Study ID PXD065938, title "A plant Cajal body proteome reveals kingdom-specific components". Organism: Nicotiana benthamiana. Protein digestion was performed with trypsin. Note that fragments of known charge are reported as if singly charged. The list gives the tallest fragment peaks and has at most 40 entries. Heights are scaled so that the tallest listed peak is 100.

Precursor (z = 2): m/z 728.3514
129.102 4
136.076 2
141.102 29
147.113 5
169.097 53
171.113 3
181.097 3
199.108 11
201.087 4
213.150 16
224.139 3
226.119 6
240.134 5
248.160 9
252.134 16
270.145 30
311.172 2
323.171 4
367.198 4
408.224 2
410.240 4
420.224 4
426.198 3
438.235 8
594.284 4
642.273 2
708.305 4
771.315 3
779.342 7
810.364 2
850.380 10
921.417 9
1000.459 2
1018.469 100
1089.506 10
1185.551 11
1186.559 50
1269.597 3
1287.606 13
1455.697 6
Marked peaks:
- 147.113: y1
- 248.160: y2
- 1287.606: y13
- 169.097: b2
- 240.134: b3
- 408.224: b5
- 129.102: y1-H2O
- 1269.597: y13-H2O
- 141.102: a2
- 1455.697: p
Assignment: APAPAP[Oxidation]AAADTEETK (speculative, 35%)
Observed mass: 1454.688 Da